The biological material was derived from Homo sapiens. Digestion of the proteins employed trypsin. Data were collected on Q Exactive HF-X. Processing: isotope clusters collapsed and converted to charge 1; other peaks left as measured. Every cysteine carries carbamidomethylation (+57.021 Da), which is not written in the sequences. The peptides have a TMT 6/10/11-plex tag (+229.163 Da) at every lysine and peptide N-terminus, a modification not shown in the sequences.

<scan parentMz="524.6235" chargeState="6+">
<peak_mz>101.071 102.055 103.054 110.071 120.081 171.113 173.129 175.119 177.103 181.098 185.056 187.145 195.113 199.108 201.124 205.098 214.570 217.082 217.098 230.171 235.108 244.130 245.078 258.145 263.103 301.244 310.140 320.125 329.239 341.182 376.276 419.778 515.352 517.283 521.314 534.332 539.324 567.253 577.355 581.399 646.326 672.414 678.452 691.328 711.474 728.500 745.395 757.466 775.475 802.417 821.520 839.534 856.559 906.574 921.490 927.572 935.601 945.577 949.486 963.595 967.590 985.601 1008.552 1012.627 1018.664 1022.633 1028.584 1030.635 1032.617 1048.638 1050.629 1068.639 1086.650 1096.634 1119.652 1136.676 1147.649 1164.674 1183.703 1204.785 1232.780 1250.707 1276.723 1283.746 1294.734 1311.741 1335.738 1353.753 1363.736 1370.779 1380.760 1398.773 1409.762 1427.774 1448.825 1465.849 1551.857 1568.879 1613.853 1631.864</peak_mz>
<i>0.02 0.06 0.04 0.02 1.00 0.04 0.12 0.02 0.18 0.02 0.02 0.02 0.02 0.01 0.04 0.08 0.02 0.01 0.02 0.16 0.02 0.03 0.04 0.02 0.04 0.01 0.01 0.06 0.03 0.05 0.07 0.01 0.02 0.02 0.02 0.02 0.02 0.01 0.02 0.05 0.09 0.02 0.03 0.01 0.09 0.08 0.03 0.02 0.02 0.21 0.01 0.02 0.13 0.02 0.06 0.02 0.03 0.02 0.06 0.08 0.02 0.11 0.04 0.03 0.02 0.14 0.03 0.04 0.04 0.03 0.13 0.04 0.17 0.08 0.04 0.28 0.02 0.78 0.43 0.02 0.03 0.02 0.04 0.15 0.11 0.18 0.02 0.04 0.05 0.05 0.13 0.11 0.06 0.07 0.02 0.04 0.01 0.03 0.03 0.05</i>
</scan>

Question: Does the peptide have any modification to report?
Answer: No, none to report.

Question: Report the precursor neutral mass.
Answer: A neutral mass of 3141.697 Da follows from (m/z − 1.00728) × 6.

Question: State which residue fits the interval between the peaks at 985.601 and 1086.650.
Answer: A gap of 101.049 fits threonine (T), residue mass 101.048.

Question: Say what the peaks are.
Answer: imm(F) 120.081 | b10 1164.674 | y8 1183.703 | a10 1136.676 | internal-GF-28 177.103 | b11 1311.741 | y7 1086.650 | whole tag 230.171 | a11 1283.746 | a9 1022.633 | y5 856.559 | b9 1050.629 | b12-18 1380.760 | internal-SL-28 173.129 | y6 985.601 | b12 1398.773 | y4-17 711.474 | y4 728.500 | b8 963.595 | internal-GF 205.098 | y1 376.276 | y10 1427.774 | internal-GFD 320.125 | y10-18 1409.762 | imm(E) 102.055 | a12 1370.779 | y12 1631.864 | b3-17 581.399 | internal-DE 245.078 | y7-18 1068.639 | internal-FD 263.103 | b9-18 1032.617 | internal-SL 201.124 | internal-LG 171.113 | b1 329.239 | b4-17 678.452 | a8 935.601 | b14 1568.879 | y12-18 1613.853 | b7 906.574 | internal-FS-18 217.098 | internal-PT-18 181.098 | y2-17 515.352 | imm(Q) 101.071 | internal-PP 195.113 | y5-17 839.534 | b10-17 1147.649 | internal-SLG 258.145 | y6-18 967.590 | b8-18 945.577 | internal-FS 235.108 | internal-DE-28 217.082 | a1 301.244 | internal-PT 199.108 | b14-17 1551.857

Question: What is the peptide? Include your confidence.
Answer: VLRPPGGGSNFSLGFDEPTEQPVRK - secure

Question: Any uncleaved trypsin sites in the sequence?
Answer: n = 1; after R24.